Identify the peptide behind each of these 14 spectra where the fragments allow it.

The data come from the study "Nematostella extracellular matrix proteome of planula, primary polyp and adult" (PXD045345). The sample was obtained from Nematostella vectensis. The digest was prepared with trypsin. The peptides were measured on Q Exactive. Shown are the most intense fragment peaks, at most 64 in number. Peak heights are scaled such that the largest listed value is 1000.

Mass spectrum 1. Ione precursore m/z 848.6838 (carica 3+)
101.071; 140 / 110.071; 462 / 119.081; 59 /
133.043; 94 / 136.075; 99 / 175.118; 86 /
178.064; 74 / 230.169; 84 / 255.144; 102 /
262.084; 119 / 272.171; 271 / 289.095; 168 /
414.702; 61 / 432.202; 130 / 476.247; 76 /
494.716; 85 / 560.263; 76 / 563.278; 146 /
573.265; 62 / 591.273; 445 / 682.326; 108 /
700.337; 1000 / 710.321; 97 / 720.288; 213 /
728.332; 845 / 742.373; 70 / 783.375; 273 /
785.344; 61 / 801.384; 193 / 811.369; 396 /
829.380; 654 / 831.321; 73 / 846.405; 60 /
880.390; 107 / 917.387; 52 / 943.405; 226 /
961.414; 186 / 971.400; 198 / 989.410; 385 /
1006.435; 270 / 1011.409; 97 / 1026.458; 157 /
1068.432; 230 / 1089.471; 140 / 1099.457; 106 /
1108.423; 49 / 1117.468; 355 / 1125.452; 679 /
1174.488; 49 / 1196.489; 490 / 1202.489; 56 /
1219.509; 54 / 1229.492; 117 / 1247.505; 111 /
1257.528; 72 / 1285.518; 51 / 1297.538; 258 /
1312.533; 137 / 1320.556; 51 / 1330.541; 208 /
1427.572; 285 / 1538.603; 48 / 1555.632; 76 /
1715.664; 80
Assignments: no assignments
Peptide call: unknown

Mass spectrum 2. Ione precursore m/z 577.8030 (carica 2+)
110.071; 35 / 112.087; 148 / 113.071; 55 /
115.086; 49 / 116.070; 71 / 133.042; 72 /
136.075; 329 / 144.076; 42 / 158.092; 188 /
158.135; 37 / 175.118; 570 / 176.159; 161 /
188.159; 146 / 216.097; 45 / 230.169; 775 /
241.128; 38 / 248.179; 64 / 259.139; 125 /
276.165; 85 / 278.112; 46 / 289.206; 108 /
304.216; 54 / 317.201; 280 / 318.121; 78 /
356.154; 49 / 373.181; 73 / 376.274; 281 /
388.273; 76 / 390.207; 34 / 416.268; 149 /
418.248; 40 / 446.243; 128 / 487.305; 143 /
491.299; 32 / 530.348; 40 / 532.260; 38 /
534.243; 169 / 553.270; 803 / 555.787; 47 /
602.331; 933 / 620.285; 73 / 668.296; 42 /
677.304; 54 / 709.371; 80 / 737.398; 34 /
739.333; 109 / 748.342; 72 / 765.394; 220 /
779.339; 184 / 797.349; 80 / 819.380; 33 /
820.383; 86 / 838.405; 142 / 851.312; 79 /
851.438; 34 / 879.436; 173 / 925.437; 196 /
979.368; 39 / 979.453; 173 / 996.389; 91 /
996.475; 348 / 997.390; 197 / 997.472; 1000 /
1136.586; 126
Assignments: 175.12 [y1], 276.17 [y2], 390.21 [y3], 553.27 [y4], 668.30 [y5], 739.33 [y6], 838.41 [y7], 317.20 [b1], 416.27 [b2], 487.31 [b3], 602.33 [b4], 765.39 [b5], 879.44 [b6], 158.09 [y1-NH3], 259.14 [y2-NH3], 373.18 [y3-NH3], 820.38 [y7-H2O], 289.21 [a1], 388.27 [a2], 737.40 [a5], 851.44 [a6], 216.10 [internal NT], 278.11 [internal YN], 112.09 [immonium R-NH3], 136.08 [immonium Y], 230.17 [whole tag]
Peptide call: [TMT6plex]-SVADYNTR
Estimated confidence: almost certain
Modified residues: a TMT 6/10/11-plex tag on the N-terminus
Taxon: Nematostella vectensis

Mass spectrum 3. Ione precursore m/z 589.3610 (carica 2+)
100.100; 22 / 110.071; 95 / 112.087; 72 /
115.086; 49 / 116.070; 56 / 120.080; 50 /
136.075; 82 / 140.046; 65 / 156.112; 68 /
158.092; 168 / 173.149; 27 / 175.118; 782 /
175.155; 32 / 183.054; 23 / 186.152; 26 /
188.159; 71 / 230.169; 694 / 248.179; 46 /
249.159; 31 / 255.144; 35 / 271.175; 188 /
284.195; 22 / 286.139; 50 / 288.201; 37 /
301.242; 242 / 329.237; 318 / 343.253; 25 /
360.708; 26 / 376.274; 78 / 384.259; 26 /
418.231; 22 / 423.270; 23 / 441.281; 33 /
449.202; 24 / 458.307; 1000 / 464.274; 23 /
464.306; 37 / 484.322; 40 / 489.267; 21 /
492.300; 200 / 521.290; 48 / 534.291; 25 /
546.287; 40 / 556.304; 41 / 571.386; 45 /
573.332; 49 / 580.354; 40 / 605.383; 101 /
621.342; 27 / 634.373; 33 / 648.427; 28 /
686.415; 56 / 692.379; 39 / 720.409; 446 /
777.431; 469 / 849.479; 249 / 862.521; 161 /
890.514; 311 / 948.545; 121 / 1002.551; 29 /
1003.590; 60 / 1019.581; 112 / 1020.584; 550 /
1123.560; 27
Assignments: 175.12 [y1], 288.20 [y2], 458.31 [y4], 573.33 [y5], 686.42 [y6], 849.48 [y7], 329.24 [b1], 492.30 [b2], 605.38 [b3], 720.41 [b4], 777.43 [b5], 890.51 [b6], 1003.59 [b7], 158.09 [y1-NH3], 271.18 [y2-NH3], 384.26 [y3-NH3], 441.28 [y4-NH3], 556.30 [y5-NH3], 301.24 [a1], 464.31 [a2], 862.52 [a6], 580.35 [prec-H2O 2+], 284.20 [internal GLL], 286.14 [internal IN[Deamidated]G], 449.20 [internal YIN[Deamidated]G], 112.09 [immonium R-NH3], 136.08 [immonium Y], 230.17 [whole tag]
Peptide call: [TMT6plex]-VYIN[Deamidated]GLLR
Estimated confidence: almost certain
Modified residues: a TMT 6/10/11-plex tag on the N-terminus and deamidation on N4
Taxon: Nematostella vectensis

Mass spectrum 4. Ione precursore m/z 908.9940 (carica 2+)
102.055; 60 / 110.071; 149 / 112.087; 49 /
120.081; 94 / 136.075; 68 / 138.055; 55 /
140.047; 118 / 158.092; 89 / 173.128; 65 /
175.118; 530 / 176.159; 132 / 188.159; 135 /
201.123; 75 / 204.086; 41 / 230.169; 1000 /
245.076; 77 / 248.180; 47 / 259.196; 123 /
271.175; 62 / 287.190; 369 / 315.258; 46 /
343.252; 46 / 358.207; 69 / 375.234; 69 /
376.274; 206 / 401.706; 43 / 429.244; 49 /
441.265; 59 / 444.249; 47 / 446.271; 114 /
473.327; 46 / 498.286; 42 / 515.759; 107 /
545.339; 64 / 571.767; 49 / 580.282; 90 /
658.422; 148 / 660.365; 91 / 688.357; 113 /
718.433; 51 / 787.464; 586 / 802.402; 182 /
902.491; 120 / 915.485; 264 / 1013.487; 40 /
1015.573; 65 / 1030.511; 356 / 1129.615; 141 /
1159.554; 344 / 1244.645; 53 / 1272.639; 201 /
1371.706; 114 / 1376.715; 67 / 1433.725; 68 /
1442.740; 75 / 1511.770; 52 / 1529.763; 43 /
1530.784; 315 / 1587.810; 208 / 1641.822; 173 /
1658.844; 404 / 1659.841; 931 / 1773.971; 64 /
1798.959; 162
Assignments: 175.12 [y1], 375.23 [y3], 446.27 [y4], 545.34 [y5], 658.42 [y6], 787.46 [y7], 902.49 [y8], 1015.57 [y9], 1129.62 [y10], 1376.72 [y12], 1433.73 [y13], 1530.78 [y14], 287.19 [b1], 441.27 [b3], 498.29 [b4], 688.36 [b5], 802.40 [b6], 915.49 [b7], 1030.51 [b8], 1159.55 [b9], 1272.64 [b10], 1371.71 [b11], 1442.74 [b12], 1529.76 [b13], 158.09 [y1-NH3], 271.18 [y2-NH3], 358.21 [y3-NH3], 429.24 [y4-NH3], 1013.49 [b8-NH3], 1511.77 [b13-H2O], 259.20 [a1], 660.37 [a5], 1244.65 [a10], 173.13 [internal SL-CO], 201.12 [internal SL], 245.08 [internal DE], 102.06 [immonium E], 112.09 [immonium R-NH3], 230.17 [whole tag]
Peptide call: [TMT6plex]-GPGGW[Trp->Kynurenin]NIDELVASLR
Estimated confidence: highly likely
Modified residues: a TMT 6/10/11-plex tag on the N-terminus and oxidation to kynurenine on W5
Taxon: Nematostella vectensis

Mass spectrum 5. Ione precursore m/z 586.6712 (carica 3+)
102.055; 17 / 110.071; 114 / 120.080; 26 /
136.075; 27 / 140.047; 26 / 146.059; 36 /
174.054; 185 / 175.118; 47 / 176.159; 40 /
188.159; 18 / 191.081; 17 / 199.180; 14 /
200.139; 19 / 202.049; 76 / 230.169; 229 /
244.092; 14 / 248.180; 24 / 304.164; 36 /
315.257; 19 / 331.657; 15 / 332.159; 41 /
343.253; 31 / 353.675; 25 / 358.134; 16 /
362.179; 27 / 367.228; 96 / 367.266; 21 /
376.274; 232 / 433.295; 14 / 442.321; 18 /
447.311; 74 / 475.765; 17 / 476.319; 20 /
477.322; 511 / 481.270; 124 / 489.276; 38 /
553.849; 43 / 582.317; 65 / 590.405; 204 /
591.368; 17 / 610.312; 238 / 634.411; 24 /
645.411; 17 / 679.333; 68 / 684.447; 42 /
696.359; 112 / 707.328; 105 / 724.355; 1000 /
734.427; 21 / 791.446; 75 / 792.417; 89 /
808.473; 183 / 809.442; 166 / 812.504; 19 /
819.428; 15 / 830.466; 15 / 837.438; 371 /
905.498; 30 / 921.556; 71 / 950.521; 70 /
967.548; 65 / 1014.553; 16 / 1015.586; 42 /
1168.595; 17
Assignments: 376.27 [y1], 477.32 [y2], 590.41 [y3], 808.47 [y4], 921.56 [y5], 367.23 [b1], 481.27 [b2], 610.31 [b3], 724.36 [b4], 837.44 [b5], 950.52 [b6], 475.77 [b6 2+], 1168.60 [b7], 791.45 [y4-NH3], 707.33 [b4-NH3], 353.68 [b4-H2O 2+], 819.43 [b5-H2O], 582.32 [a3], 696.36 [a4], 809.44 [a5], 244.09 [internal NE], 304.16 [internal LW[Dioxidation]-CO], 332.16 [internal LW[Dioxidation]], 358.13 [internal NEN], 102.06 [immonium E], 110.07 [immonium H], 230.17 [whole tag]
Peptide call: [TMT6plex]-HNENLLW[Dioxidation]ITK[TMT6plex]
Estimated confidence: highly likely
Modified residues: a TMT 6/10/11-plex tag on the N-terminus, dioxidation on W7 and a TMT 6/10/11-plex tag on K10
Taxon: Nematostella vectensis

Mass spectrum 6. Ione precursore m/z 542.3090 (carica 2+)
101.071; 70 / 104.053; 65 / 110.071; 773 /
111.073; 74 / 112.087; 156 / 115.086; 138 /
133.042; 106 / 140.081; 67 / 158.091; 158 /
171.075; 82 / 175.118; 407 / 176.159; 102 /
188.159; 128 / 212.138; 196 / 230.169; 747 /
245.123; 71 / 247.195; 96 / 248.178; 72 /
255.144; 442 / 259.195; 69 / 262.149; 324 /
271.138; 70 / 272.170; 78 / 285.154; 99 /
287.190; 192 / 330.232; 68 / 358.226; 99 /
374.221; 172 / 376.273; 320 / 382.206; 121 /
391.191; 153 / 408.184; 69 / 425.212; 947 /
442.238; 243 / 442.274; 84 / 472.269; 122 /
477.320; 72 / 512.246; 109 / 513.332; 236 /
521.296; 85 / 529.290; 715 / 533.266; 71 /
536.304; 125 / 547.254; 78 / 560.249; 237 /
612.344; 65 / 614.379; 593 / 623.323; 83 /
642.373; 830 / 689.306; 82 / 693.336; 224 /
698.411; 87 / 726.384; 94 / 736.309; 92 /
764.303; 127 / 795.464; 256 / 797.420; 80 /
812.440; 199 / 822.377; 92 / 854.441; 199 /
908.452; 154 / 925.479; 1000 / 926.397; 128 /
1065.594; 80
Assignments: 175.12 [y1], 272.17 [y2], 442.24 [y4], 612.34 [y6], 726.38 [y7], 797.42 [y8], 287.19 [b1], 358.23 [b2], 472.27 [b3], 529.29 [b4], 642.37 [b5], 812.44 [b7], 158.09 [y1-NH3], 255.14 [y2-NH3], 425.21 [y4-NH3], 259.20 [a1], 330.23 [a2], 614.38 [a5], 285.15 [internal NGL], 112.09 [immonium R-NH3], 230.17 [whole tag]
Peptide call: [TMT6plex]-GANGLP[Oxidation]GPR
Estimated confidence: more likely than not

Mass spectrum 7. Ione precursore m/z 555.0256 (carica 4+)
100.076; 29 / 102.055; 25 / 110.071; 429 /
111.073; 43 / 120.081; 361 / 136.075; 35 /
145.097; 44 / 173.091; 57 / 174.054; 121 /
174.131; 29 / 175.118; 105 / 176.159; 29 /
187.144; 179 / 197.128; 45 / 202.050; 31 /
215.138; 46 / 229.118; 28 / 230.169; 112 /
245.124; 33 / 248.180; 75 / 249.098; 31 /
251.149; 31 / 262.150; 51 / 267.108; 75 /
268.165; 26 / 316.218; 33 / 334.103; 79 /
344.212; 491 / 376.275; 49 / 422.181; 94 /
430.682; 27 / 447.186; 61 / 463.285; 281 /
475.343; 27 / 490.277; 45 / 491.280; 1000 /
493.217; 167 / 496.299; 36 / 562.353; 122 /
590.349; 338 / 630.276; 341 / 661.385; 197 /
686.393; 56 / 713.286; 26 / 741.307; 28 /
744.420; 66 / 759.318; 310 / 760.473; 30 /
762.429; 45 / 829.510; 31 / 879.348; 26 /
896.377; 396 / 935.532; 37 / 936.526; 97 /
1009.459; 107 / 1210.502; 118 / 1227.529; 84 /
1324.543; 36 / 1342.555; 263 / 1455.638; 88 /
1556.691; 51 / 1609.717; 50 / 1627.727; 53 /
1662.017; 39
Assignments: 175.12 [y1], 262.15 [y2], 422.18 [y3], 493.22 [y4], 630.28 [y5], 759.32 [y6], 896.38 [y7], 1009.46 [y8], 1227.53 [y9], 1342.56 [y10], 1455.64 [y11], 1556.69 [y12], 1627.73 [y13], 344.21 [b1], 491.28 [b2], 590.35 [b3], 661.39 [b4], 762.43 [b5], 245.12 [y2-NH3], 741.31 [y6-H2O], 879.35 [y7-NH3], 1210.50 [y9-NH3], 1324.54 [y10-H2O], 1609.72 [y13-H2O], 744.42 [b5-H2O], 316.22 [a1], 463.29 [a2], 562.35 [a3], 145.10 [internal AT-CO], 173.09 [internal AT], 187.14 [internal TL-CO], 197.13 [internal TL-H2O], 215.14 [internal TL], 229.12 [internal LD], 249.10 [internal HE-H2O], 251.15 [internal LH], 267.11 [internal HE], 334.10 [internal DW[Dioxidation]], 447.19 [internal LDW[Dioxidation]], 102.06 [immonium E], 110.07 [immonium H], 120.08 [immonium F], 230.17 [whole tag], 111.07 [immonium H isotope]
Peptide call: [TMT6plex]-NFVATLDW[Dioxidation]LHEHAC[Carbamidomethyl]SR
Estimated confidence: highly likely
Modified residues: a TMT 6/10/11-plex tag on the N-terminus, dioxidation on W8 and carbamidomethylation on C14
Taxon: Nematostella vectensis

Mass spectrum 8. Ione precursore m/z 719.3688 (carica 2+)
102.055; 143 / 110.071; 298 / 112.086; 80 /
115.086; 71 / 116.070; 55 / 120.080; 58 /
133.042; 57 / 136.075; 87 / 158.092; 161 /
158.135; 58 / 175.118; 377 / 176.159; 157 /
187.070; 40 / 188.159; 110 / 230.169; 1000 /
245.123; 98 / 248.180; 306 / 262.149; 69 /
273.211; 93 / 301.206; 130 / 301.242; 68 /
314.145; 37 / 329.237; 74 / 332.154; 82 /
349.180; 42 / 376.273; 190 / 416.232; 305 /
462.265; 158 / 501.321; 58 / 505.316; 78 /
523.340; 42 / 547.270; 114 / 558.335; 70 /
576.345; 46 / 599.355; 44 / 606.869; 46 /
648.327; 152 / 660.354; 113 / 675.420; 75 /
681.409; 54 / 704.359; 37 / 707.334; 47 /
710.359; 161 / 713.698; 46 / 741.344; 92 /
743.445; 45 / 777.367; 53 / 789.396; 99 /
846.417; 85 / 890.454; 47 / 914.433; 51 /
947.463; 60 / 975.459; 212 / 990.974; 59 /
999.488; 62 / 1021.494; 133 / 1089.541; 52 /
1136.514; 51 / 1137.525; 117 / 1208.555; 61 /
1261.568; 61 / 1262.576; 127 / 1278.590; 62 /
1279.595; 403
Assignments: 175.12 [y1], 262.15 [y2], 349.18 [y3], 462.27 [y4], 648.33 [y6], 777.37 [y7], 890.45 [y8], 1021.49 [y9], 1136.51 [y10], 301.21 [b1], 416.23 [b2], 547.27 [b3], 660.35 [b4], 789.40 [b5], 846.42 [b6], 975.46 [b7], 158.09 [y1-NH3], 245.12 [y2-NH3], 332.15 [y3-NH3], 273.21 [a1], 947.46 [a7], 102.06 [immonium E], 112.09 [immonium R-NH3], 230.17 [whole tag], 1137.53 [y10 isotope]
Peptide call: [TMT6plex]-ADMLEGELSSR at M+1
Estimated confidence: almost certain
Modified residues: a TMT 6/10/11-plex tag on the N-terminus
Taxon: Nematostella vectensis

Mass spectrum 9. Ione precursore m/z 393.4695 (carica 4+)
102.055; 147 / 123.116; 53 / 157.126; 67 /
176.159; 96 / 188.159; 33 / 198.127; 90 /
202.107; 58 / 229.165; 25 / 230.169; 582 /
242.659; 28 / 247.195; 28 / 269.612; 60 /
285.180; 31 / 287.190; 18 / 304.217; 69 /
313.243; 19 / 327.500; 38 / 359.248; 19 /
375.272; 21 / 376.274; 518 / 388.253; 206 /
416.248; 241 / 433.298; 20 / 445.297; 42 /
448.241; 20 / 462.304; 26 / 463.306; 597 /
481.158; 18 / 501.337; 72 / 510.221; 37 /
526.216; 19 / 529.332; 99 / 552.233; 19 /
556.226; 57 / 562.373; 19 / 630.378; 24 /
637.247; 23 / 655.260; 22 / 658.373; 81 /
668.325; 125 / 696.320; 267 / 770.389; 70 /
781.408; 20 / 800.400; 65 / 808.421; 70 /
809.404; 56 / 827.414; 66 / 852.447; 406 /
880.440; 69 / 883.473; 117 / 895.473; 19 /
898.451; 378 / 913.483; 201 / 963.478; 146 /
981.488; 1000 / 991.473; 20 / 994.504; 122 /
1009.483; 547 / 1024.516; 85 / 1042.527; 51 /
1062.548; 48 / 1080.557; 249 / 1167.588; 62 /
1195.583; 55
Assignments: 376.27 [y1], 463.31 [y2], 562.37 [y3], 800.40 [y5], 913.48 [y6], 1042.53 [y7], 416.25 [b1], 529.33 [b2], 658.37 [b3], 1009.48 [b6], 1195.58 [b8], 359.25 [y1-NH3], 445.30 [y2-H2O], 895.47 [y6-H2O], 448.24 [y6-H2O 2+], 1024.52 [y7-H2O], 991.47 [b6-H2O], 388.25 [a1], 501.34 [a2], 630.38 [a3], 981.49 [a6], 1167.59 [a8], 481.16 [internal ELAE[Cation:Ca]], 102.06 [immonium E], 230.17 [whole tag]
Peptide call: [TMT6plex]-WLELAEVSK[TMT6plex] + a calcium ion in place of two protons (+37.947 Da) (site open)
Estimated confidence: highly likely
Taxon: Nematostella vectensis

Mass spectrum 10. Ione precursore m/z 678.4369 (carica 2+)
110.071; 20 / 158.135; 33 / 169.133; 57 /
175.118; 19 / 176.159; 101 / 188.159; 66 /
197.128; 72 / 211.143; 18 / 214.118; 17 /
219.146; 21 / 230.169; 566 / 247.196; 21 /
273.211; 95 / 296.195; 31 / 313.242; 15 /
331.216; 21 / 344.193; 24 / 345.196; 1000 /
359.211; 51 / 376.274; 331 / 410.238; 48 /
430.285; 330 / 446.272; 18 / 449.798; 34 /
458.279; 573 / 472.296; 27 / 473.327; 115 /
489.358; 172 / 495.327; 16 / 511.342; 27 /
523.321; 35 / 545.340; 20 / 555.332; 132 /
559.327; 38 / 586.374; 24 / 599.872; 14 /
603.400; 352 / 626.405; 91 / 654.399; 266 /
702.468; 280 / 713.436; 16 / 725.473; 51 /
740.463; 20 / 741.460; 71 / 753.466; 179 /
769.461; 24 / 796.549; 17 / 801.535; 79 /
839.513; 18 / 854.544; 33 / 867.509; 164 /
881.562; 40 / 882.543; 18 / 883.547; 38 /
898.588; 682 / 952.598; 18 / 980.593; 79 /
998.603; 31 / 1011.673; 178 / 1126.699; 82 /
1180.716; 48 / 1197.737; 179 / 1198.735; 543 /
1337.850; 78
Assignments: 376.27 [y1], 473.33 [y2], 796.55 [y5], 359.21 [b1], 472.30 [b2], 559.33 [b3], 769.46 [b5], 882.54 [b6], 331.22 [a1], 230.17 [whole tag], 883.55 [b6 isotope]
Peptide call: [TMT6plex]-ELSPLLPK[TMT6plex] at M+1
Estimated confidence: about even

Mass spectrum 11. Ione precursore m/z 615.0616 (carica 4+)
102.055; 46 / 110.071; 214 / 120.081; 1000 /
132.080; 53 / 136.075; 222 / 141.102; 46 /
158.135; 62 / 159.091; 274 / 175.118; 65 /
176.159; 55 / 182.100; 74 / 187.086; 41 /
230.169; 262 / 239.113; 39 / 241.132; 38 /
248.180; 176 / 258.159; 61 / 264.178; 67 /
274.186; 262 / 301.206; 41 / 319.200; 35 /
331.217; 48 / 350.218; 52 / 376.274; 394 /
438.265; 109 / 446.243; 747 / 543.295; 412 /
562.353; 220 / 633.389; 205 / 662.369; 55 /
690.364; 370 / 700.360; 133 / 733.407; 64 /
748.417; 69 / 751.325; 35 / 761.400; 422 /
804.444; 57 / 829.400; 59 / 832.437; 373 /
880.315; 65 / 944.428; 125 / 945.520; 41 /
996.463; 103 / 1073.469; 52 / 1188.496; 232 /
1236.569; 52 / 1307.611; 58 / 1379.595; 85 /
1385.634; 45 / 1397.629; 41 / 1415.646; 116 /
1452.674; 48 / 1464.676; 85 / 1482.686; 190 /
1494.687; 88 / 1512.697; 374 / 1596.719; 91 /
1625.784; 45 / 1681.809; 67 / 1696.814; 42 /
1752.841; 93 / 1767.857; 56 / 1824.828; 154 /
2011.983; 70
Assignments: no assignments
Peptide call: no peptide assigned

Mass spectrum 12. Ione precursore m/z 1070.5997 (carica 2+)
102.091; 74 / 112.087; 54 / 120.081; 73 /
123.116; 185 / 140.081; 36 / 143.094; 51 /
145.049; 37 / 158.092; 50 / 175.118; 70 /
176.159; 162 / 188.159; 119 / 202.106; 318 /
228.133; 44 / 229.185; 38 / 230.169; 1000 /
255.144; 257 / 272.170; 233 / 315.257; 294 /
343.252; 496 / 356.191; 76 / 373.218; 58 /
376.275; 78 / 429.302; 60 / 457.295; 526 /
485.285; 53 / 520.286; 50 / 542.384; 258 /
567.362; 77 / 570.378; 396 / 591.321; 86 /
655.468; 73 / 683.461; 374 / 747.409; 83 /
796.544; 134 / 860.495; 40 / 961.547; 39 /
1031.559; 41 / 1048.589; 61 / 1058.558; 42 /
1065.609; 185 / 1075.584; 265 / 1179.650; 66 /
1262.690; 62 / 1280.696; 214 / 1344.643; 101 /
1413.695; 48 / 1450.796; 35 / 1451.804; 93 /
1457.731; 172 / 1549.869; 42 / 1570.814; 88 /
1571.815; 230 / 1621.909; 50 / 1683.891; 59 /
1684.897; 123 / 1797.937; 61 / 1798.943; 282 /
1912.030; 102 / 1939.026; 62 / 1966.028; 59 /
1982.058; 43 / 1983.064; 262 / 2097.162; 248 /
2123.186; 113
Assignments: 175.12 [y1], 272.17 [y2], 373.22 [y3], 520.29 [y4], 591.32 [y5], 747.41 [y7], 860.50 [y8], 961.55 [y9], 1075.58 [y10], 1344.64 [y13], 1457.73 [y14], 1570.81 [y15], 1683.89 [y16], 1797.94 [y17], 343.25 [b1], 457.30 [b2], 570.38 [b3], 683.46 [b4], 796.54 [b5], 1065.61 [b8], 1179.65 [b9], 1280.70 [b10], 1450.80 [b12], 1549.87 [b13], 158.09 [y1-NH3], 255.14 [y2-NH3], 356.19 [y3-NH3], 1058.56 [y10-NH3], 1048.59 [b8-NH3], 1262.69 [b10-H2O], 315.26 [a1], 429.30 [a2], 542.38 [a3], 655.47 [a4], 228.13 [internal NL], 112.09 [immonium R-NH3], 120.08 [immonium F], 230.17 [whole tag]
Peptide call: [TMT6plex]-LNLLLN[Ammonia-loss]GDNTLGVAFTPR
Estimated confidence: more likely than not

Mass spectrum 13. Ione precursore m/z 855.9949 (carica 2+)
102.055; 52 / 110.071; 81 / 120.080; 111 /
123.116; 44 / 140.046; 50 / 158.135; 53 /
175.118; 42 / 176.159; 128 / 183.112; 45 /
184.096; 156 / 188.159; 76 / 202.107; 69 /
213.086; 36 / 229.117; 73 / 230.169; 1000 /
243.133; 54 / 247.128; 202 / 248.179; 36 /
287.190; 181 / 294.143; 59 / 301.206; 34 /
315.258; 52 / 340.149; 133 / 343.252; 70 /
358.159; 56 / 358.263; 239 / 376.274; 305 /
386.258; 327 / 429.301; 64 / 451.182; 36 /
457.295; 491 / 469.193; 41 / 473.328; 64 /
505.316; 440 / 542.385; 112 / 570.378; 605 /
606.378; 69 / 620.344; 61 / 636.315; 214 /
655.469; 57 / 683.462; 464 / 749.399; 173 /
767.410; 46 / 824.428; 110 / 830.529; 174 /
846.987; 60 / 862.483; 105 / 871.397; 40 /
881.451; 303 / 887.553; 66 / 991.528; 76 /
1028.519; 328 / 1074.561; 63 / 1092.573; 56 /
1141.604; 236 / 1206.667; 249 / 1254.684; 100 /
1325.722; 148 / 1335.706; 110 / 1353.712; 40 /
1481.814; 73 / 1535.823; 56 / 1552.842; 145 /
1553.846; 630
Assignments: 376.27 [y1], 505.32 [y2], 620.34 [y3], 767.41 [y4], 824.43 [y5], 881.45 [y6], 1028.52 [y7], 1141.60 [y8], 1254.68 [y9], 1325.72 [y10], 287.19 [b1], 386.26 [b2], 457.30 [b3], 570.38 [b4], 683.46 [b5], 830.53 [b6], 887.55 [b7], 1206.67 [b10], 1335.71 [b11], 749.40 [y4-H2O], 358.26 [a2], 429.30 [a3], 542.39 [a4], 655.47 [a5], 846.99 [prec-H2O 2+], 102.06 [immonium E], 120.08 [immonium F], 230.17 [whole tag]
Peptide call: [TMT6plex]-GVALLFGGFDEK[TMT6plex]
Estimated confidence: almost certain
Modified residues: a TMT 6/10/11-plex tag on the N-terminus and a TMT 6/10/11-plex tag on K12
Taxon: Nematostella vectensis

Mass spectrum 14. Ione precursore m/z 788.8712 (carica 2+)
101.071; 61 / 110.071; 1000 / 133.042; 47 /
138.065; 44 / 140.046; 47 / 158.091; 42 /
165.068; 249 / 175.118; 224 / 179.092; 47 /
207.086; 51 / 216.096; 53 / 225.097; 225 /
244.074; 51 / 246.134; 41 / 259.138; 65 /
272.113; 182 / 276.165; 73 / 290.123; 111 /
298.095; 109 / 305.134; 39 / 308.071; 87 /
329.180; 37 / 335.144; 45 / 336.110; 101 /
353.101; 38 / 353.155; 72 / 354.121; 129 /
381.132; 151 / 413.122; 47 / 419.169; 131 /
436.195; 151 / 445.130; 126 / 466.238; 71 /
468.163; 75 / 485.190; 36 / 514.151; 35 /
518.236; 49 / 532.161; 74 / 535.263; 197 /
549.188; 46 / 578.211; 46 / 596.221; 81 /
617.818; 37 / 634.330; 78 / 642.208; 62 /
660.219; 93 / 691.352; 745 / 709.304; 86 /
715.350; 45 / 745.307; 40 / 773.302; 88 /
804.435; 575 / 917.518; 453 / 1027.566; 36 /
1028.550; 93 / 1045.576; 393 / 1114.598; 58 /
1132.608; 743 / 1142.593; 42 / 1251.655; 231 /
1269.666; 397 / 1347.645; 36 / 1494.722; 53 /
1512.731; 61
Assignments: 175.12 [y1], 276.17 [y2], 436.20 [y3], 535.26 [y4], 634.33 [y5], 691.35 [y6], 804.44 [y7], 917.52 [y8], 1045.58 [y9], 1132.61 [y10], 1269.67 [y11], 715.35 [y12 2+], 308.07 [b2], 445.13 [b3], 532.16 [b4], 660.22 [b5], 773.30 [b6], 158.09 [y1-NH3], 259.14 [y2-NH3], 419.17 [y3-NH3], 518.24 [y4-NH3], 1027.57 [y9-H2O], 1028.55 [y9-NH3], 1114.60 [y10-H2O], 1251.66 [y11-H2O], 244.07 [b2-CH4SO], 381.13 [b3-CH4SO], 468.16 [b4-CH4SO], 514.15 [b4-H2O], 596.22 [b5-CH4SO], 642.21 [b5-H2O], 709.30 [b6-CH4SO], 745.31 [a6], 207.09 [internal HS-H2O], 216.10 [internal SQ], 225.10 [internal HS], 298.10 [internal C[Carbamidomethyl]H], 329.18 [internal SQL], 335.14 [internal HSQ-H2O], 353.16 [internal HSQ], 466.24 [internal HSQL], 101.07 [immonium Q], 110.07 [immonium H], 133.04 [immonium C(cam)]
Peptide call: M[Oxidation]C[Carbamidomethyl]HSQLIGVVC[Carbamidomethyl]TR
Estimated confidence: almost certain
Modified residues: oxidation on M1, carbamidomethylation on C2 and carbamidomethylation on C11
Taxon: Nematostella vectensis